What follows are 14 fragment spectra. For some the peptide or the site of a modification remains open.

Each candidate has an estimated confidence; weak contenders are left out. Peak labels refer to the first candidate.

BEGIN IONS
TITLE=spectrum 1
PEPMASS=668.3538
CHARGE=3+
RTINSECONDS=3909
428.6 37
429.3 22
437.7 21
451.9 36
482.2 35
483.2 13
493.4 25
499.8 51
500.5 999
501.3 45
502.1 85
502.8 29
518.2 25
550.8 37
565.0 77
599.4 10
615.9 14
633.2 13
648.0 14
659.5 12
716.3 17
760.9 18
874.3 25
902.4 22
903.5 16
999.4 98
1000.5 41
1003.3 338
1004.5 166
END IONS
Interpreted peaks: y4 (482.2) | y8 (902.4) | y8^2 (451.9) | y9 +P (999.4) | y9^2 (500.5) | b4 (716.3) | b6 +SA (874.3) | b7 +E (1003.3) | b7^2 (502.1) | b8^2 +P (550.8) | y4 isotope (483.2) | y8 isotope (903.5) | y9 isotope (1000.5) | b7 isotope (1004.5)
Peptide call: [TMT6plex]-QETQSAEPPPPEPPRI picked at isotope +1
Posterior probability: 90%
Alternative assignments: nothing close
Formula: C85[13C]4H141N22[15N]O29

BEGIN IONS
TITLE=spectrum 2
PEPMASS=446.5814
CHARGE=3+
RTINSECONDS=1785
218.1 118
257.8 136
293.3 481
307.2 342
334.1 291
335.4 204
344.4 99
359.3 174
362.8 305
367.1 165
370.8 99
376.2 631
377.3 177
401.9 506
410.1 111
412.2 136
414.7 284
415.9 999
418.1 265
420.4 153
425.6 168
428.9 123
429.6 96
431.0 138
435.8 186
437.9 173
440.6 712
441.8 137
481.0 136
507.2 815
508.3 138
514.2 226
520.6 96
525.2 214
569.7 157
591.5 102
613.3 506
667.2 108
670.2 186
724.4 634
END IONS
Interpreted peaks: y1 +K[TMT6plex] (376.2) | y2 +M (507.2) | y3 +C[Carbamidomethyl] (667.2) | y3^2 (334.1) | y4 +G (724.4) | y4^2 (362.8) | y5^2 +V (412.2) | b1 +[TMT6plex]-H (367.1) | b2 +F (514.2) | b2^2 (257.8) | b3 +V (613.3) | b3^2 (307.2) | b5^2 +GC[Carbamidomethyl] (415.9) | y1 isotope (377.3) | y2 isotope (508.3)
Peptide call: [TMT6plex]-HFVGC[Carbamidomethyl]MK[TMT6plex] picked at isotope +1
Posterior probability: 99%
Alternative assignments: nothing close
Formula: C54[13C]8H99N13[15N]2O13S2

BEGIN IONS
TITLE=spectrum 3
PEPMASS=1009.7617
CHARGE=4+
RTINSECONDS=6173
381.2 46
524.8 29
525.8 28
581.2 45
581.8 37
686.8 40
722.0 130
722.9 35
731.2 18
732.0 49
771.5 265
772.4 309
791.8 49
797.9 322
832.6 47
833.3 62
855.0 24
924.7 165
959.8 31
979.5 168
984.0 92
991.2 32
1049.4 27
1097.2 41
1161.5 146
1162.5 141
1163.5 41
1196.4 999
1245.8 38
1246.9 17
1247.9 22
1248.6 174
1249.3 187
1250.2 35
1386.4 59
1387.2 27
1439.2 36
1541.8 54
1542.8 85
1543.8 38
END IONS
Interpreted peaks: nothing assigned
Peptide call: unidentified

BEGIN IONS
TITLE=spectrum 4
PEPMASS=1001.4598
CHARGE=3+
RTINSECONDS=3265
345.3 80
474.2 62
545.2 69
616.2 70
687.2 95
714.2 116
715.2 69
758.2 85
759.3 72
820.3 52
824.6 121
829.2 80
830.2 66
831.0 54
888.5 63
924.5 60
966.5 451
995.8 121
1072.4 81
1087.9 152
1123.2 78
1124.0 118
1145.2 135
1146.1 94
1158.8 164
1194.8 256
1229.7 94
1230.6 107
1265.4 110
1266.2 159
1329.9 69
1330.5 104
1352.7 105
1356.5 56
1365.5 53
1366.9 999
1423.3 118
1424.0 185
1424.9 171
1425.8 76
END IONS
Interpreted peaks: y8 (714.2) | y26^2 (1087.9) | y28^2 +AA (1158.8) | y30^2 +AA (1229.7) | y31^2 +A (1265.4) | y32^2 +E (1329.9) | b2 +[TMT6plex]-DE (474.2) | b3 +A (545.2) | b4 +A (616.2) | b5 +A (687.2) | b6 +A (758.2) | b7 +A (829.2) | b10 +GGE (1072.4) | b17^2 (824.6) | b18^2 +Q (888.5) | b25^2 (1145.2) | y8 isotope (715.2)
Peptide call: [TMT6plex]-DEAAAAAGGEGAAAPGEQAGGAGAEGAAGGEPR + a sodium ion in place of a proton (+21.982 Da) (site open)
Posterior probability: 40%
Alternative assignments: nothing close

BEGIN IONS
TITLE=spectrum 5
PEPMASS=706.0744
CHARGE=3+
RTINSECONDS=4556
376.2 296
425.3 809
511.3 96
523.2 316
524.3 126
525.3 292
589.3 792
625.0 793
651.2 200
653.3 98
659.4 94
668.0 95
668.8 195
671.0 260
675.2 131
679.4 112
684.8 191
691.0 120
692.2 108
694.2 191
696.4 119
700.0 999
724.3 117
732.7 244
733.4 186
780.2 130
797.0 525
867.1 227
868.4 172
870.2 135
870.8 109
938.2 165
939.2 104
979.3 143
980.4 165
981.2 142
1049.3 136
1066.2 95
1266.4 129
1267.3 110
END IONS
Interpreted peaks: y1 +K[TMT6plex] (376.2) | y2 +F (523.2) | y3 +Q (651.2) | y4 +E (780.2) | y5 +S (867.1) | y6 +A (938.2) | y7 +Q (1066.2) | y9 +TV (1266.4) | y10^2 +D (691.0) | b3^2 +[TMT6plex]-K[TMT6plex]FD (425.3) | b6^2 +TVQ (589.3) | b7^2 +A (625.0) | b8^2 +S (668.8) | b9^2 +E (732.7) | b10^2 +Q (797.0) | b11^2 +F (870.2) | b5 or y7-NH3 (1049.3) | prec-H2O^3 (700.0) | y2 isotope (524.3) | y6 isotope (939.2) | y9 isotope (1267.3)
Peptide call: [TMT6plex]-K[TMT6plex]FDTVQASEQFK[TMT6plex] picked at isotope +1
Posterior probability: 99%
Alternative assignments: nothing close
Formula: C88[13C]12H158N19[15N]3O27

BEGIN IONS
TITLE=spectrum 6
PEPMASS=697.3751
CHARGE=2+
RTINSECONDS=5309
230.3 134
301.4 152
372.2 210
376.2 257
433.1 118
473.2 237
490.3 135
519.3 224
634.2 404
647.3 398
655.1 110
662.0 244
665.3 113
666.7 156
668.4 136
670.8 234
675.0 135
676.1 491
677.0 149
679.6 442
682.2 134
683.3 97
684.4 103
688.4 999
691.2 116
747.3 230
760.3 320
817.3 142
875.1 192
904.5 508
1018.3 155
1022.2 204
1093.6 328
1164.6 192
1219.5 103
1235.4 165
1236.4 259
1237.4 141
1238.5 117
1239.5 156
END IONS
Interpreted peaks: y3 +PW[Dioxidation]R (490.3) | y5 +GS (634.2) | y6 +L (747.3) | y7 +Q (875.1) | y8 +F (1022.2) | y9 +A (1093.6) | b1 +[TMT6plex]-A (301.4) | b2 +A (372.2) | b3 +F (519.3) | b4 +Q (647.3) | b5 +L (760.3) | b6 +G (817.3) | b7 +S (904.5) | b9 +PW[Dioxidation] (1219.5) | y2-NH3 (376.2) | y3-NH3 (473.2) | prec-H2O^2 (688.4)
Peptide call: [TMT6plex]-AAFQLGSPW[Dioxidation]R
Posterior probability: 90%
Alternative assignments: nothing close
Formula: C61[13C]4H97N16[15N]O17

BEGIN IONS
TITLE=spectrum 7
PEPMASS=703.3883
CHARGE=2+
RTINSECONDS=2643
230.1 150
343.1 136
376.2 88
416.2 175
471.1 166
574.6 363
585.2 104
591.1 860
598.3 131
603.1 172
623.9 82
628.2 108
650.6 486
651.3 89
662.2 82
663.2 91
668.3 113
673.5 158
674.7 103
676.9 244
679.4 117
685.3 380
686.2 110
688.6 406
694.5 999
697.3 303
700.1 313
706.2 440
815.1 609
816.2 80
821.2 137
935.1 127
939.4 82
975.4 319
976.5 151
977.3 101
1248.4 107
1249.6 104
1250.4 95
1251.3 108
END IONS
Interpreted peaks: y1 +K[TMT6plex] (376.2) | y4 +SAG (591.1) | y5 +D (706.2) | y6 +N[Deamidated] (821.2) | y7 +N (935.1) | b1 +[TMT6plex]-L (343.1) | b2 +Q (471.1) | b3 +N (585.2) | b4 +N[Deamidated] (700.1) | b5 +D (815.1) | prec-H2O^2 (694.5) | b5 isotope (816.2)
Peptide call: [TMT6plex]-LQNN[Deamidated]DSAGK[TMT6plex]
Posterior probability: 99%
Alternative assignments: nothing close
Formula: C53[13C]8H102N14[15N]2O21

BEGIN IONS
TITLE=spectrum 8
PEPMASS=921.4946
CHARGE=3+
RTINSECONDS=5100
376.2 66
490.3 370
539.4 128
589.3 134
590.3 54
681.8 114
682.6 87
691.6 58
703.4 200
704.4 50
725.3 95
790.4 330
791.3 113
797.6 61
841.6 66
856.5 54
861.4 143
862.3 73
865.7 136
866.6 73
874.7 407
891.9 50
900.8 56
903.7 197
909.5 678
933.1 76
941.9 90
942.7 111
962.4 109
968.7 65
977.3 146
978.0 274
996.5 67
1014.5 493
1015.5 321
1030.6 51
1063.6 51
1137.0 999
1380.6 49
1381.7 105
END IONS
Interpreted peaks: y1 +K[TMT6plex] (376.2) | y2 +N (490.3) | y3 +V (589.3) | y4 +N (703.4) | y5 +S (790.4) | y6 +A (861.4) | y7 +T (962.4) | y8 +T (1063.6) | y12 (1381.7) | y16^2 (874.7) | b3 +[TMT6plex]-LPV (539.4) | b5 +SV (725.3) | b8 +DSS (1014.5) | b12 (1380.6) | b22^2 (1137.0) | b8-H2O (996.5) | b12-H2O^2 (681.8) | b18-H2O^2 (941.9) | b19-H2O^2 (977.3) | y16-H2O^2 or y16-NH3^2 (865.7) | y3 isotope (590.3) | y4 isotope (704.4) | y5 isotope (791.3) | y6 isotope (862.3) | b8 isotope (1015.5)
Peptide call: [TMT6plex]-LPVSVDSSPPTAGSSSTTASNVNK[TMT6plex] picked at isotope +1
Posterior probability: 99%
Alternative assignments: nothing close
Formula: C111[13C]8H199N29[15N]2O43

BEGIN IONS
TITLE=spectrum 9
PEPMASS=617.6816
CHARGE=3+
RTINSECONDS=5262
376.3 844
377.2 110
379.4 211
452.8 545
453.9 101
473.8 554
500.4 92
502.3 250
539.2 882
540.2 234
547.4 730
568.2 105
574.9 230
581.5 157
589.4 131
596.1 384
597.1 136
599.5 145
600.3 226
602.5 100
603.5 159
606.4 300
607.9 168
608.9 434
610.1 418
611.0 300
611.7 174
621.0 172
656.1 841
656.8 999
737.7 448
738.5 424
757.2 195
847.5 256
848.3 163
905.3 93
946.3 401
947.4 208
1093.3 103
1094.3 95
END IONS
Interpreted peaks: y1 +K[TMT6plex] (376.3) | y2 +Y (539.2) | y4 +M[Oxidation]A (757.2) | y4^2 (379.4) | y5^2 +F (452.8) | y6^2 +V (502.3) | b6 (847.5) | b7 +V (946.3) | b7^2 (473.8) | b8 +F (1093.3) | b8^2 (547.4) | b9^2 +M[Oxidation] (621.0) | b10^2 +A (656.8) | b11^2 +Y (737.7) | y1 isotope (377.2) | y2 isotope (540.2) | b6 isotope (848.3) | b7 isotope (947.4)
Peptide call: [TMT6plex]-GVNSFLVFM[Oxidation]AYK[TMT6plex] picked at isotope +1
Posterior probability: 99%
Alternative assignments: nothing close
Formula: C82[13C]8H138N16[15N]2O21S

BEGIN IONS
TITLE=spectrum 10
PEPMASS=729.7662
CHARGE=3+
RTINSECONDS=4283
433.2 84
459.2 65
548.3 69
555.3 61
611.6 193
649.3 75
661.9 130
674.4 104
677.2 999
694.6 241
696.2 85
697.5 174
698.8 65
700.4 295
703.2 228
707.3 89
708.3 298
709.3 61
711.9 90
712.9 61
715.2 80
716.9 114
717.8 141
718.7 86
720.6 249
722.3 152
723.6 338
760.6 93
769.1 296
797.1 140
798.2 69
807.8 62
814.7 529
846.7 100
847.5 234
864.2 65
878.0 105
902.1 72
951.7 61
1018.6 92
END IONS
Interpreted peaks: y2 +GK[TMT6plex] (433.2) | y3 +D (548.3) | y4 +T (649.3) | b6^2 (611.6) | b7^2 +T (661.9) | b11^2 (878.0) | b9-H2O^2 (760.6) | prec-H2O^3 (723.6)
Peptide call: [TMT6plex]-K[TMT6plex]FFNILTTNTDGK[TMT6plex] picked at isotope +1
Posterior probability: 99%
Alternative assignments: nothing close
Formula: C92[13C]12H167N20[15N]3O27

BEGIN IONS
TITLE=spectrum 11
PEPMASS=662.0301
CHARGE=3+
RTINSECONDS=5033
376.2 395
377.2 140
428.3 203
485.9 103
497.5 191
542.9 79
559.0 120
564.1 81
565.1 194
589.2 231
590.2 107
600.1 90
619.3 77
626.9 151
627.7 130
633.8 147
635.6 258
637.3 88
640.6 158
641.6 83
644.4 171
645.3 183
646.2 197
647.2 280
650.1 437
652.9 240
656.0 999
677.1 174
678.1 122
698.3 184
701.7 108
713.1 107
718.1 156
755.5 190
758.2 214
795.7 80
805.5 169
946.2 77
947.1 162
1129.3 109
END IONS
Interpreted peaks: y1 +K[TMT6plex] (376.2) | y3 +NV (589.2) | y4 +E (718.1) | y5^2 +H (428.3) | y6^2 +D (485.9) | y7^2 +N (542.9) | y8^2 +N[Deamidated] (600.1) | b3 +[TMT6plex]-LTD (559.0) | b8 (1129.3) | b8^2 (565.1) | b9^2 +H (633.8) | b10^2 +E (698.3) | b11^2 +N (755.5) | b12-H2O^2 (795.7) | prec-H2O^3 (656.0) | y1 isotope (377.2) | y3 isotope (590.2)
Peptide call: [TMT6plex]-LTDIIN[Deamidated]NDHENVK[TMT6plex]
Posterior probability: 60%
Alternative assignments: [TMT6plex]-LTDIINN[Deamidated]DHENVK[TMT6plex] (confidence 30%)

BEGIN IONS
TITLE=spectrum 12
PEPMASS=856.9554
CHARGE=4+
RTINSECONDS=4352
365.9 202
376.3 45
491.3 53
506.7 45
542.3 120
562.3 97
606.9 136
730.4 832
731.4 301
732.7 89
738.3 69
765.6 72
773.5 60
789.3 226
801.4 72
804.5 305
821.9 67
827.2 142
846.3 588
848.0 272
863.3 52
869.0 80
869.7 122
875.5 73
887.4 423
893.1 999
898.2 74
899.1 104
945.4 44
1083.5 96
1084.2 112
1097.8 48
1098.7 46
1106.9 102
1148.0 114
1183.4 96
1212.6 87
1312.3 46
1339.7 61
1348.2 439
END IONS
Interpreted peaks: y1 +K[TMT6plex] (376.3) | y2 +D (491.3) | y3 +A (562.3) | y5 +PA (730.4) | y5^2 (365.9) | y6 +A (801.4) | y8 +GS (945.4) | y18^2 (1106.9) | y18^3 (738.3) | b6 (773.5) | b10^2 (542.3) | b11 +E (1212.6) | b11^2 (606.9) | b15^2 (898.2) | b19^2 (1148.0) | b20^2 +A (1183.4) | b23^2 +NGS (1312.3) | b10 or b18^2 (1083.5) | y5 isotope (731.4)
Peptide call: [TMT6plex]-VNGDASPAAAEPGAK[TMT6plex]EELQANGSAPAADK[TMT6plex] picked at isotope +1
Posterior probability: 80%
Alternative assignments: [TMT6plex]-VNGDASPAAAEPGAK[TMT6plex]EELQAN[Deamidated]GSAPAADK[TMT6plex] (confidence 10%)

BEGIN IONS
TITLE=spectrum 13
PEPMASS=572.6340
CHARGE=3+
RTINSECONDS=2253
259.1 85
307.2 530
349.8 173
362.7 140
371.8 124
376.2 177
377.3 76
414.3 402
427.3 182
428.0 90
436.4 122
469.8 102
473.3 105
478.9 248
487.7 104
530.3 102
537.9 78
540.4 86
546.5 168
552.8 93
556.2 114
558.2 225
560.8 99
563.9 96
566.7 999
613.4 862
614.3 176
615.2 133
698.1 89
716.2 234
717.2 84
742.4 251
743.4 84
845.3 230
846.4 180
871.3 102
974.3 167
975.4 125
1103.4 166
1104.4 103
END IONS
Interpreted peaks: y1 +K[TMT6plex] (376.2) | y2 +P (473.3) | y3 +T[Dehydrated] (556.2) | y4 +G (613.4) | y4^2 (307.2) | y5 +E (742.4) | y5^2 (371.8) | y6 +E (871.3) | y6^2 (436.4) | b4 (558.2) | b6 +GT (716.2) | b7 +E (845.3) | b8 +E (974.3) | b8^2 (487.7) | b9 +E (1103.4) | y6-H2O^2 (427.3) | b6-H2O^2 (349.8) | b7-H2O^2 (414.3) | prec-H2O^3 (566.7) | y4 isotope (614.3) | b6 isotope (717.2) | y5 isotope (743.4) | b8 isotope (975.4) | b9 isotope (1104.4)
Peptide call: [TMT6plex]-AEGAGTEEEGT[Dehydrated]PK[TMT6plex]
Posterior probability: 90%
Alternative assignments: nothing close
Formula: C67[13C]8H120N16[15N]2O27

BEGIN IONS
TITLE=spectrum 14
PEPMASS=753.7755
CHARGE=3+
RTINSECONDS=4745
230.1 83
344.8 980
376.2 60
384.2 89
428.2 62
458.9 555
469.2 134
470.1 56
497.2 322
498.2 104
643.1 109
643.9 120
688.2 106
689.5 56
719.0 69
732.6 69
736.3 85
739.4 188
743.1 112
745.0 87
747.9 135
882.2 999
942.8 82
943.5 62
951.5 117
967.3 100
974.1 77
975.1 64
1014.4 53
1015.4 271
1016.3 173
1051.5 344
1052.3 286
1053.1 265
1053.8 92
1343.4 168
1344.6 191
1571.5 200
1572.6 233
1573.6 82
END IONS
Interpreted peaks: y4 (688.2) | y4^2 (344.8) | y6^2 +ID (458.9) | y11^2 (732.6) | y14^2 +PTT (882.2) | y16^2 +GL (967.3) | b2 +[TMT6plex]-PG (384.2) | b3 +L (497.2) | b7 (943.5) | b11 (1343.4) | b13 +ID (1571.5) | b16^2 +GVR (942.8) | a3 (469.2) | prec-H2O^3 (747.9) | b3 isotope (498.2) | b13 isotope (1572.6)
Peptide call: [TMT6plex]-PGLPTTFATLDIDGVRK[TMT6plex]
Posterior probability: 99%
Alternative assignments: nothing close
Formula: C97[13C]8H173N23[15N]2O29

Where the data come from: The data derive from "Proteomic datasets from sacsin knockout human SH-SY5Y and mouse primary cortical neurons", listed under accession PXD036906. Sample origin: Mus musculus. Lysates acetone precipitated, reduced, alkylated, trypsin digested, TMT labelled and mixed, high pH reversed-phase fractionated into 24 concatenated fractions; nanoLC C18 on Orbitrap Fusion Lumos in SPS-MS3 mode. Cleavage enzyme: trypsin. These are CID spectra. Low-resolution MS/MS; allow 0.5 m/z on fragment masses.